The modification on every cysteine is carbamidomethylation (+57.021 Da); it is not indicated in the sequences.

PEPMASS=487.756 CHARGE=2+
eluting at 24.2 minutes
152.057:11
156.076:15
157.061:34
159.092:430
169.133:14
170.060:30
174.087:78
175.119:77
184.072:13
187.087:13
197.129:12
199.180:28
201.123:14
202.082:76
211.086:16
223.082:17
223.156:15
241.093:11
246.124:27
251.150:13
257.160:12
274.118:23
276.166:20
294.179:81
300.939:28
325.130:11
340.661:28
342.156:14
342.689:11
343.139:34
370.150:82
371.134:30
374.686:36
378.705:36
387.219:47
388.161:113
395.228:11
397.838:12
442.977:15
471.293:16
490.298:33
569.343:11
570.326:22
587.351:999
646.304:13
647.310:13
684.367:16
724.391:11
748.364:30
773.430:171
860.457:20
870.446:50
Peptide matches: {"NSWPK(hib)TR": 0.90}
Modifications: hydroxyisobutyrylation on K5; Chemical formula: C43H67N13O13; Calculated mass: 973.4981 Da; Explained intensity: 80%; Cleavages seen: 6 of 6; Neutral mass: 973.497 Da; Stretches of unproven order: none
Peak assignments:
y1 175.12
y2 276.17
y3 490.30
y4 587.35
y4 2+ 294.18
y5 773.43
y5 2+ 387.22
y6 860.46
b2 202.08
b3 388.16
y4-H2O 569.34
y4-NH3 570.33
y5-NH3 2+ 378.71
b2-H2O 184.07
b3-H2O 370.15
b3-NH3 371.13
a2 174.09
internal-SW-CO 246.12
internal-SW 274.12
imm W 159.09

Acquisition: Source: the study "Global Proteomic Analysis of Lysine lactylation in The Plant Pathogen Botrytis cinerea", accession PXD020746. Proteome-wide survey of lysine lactylation in the necrotrophic plant pathogen Botrytis cinerea. Mycelial proteins from a pooled set of cultures were digested, lactylated peptides were enriched with a pan anti-lactyllysine antibody and identified by LC-MS/MS; there is no comparison between conditions. Sample details: organism: Botrytis cinerea; strain: B05.10; material: mycelium; genotype: wild type; medium: YEPD; extract: anti-lactyllysine enriched tryptic peptides. The protein sample was treated with trypsin for digestion. Instrument = Q Exactive HF; fragmentation = HCD.